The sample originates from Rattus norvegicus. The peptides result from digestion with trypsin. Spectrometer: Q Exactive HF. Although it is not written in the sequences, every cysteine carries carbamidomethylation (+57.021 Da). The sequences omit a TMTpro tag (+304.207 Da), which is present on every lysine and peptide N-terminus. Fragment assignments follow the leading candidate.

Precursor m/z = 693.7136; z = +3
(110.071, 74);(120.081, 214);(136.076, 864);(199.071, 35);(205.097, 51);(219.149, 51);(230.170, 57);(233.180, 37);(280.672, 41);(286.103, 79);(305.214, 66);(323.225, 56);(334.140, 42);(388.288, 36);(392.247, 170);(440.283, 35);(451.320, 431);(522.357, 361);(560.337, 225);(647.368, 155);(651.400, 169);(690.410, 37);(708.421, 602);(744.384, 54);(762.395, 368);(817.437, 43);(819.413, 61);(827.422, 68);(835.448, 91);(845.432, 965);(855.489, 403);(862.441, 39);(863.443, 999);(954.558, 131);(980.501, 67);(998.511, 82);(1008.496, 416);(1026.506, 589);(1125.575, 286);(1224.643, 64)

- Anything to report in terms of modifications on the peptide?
  None to report.

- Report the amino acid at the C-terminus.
  K (lysine).

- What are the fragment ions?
  y1 +K 451.320; y2 +A 522.357; y3 +E 651.400; y4 +G 708.421; y5 +F 855.489; y6 +V 954.558; b1 +S 392.247; b3 +PA 560.337; b4 +S 647.368; b5 +D 762.395; b6 +T 863.443; b7 +Y 1026.506; b8 +V 1125.575; b9 +V 1224.643; y4-H2O 690.410; y13-H2O 2+ 835.448; b5-H2O 744.384; b6-H2O 845.432; b7-H2O 1008.496; a7 998.511; internal FG 205.097; internal FGE 334.140; immonium F 120.081; immonium Y 136.076; tag ion 305.214

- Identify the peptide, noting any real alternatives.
  SPASDTYVVFGEAK (0.99)

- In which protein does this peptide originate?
  NAC alpha domain containing (Nacad, A0ABK0L8A8), residues 1564 to 1577 (shared; other genes: 1).

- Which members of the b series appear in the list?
  b1, b3, b4, b5, b6, b7, b8 and b9.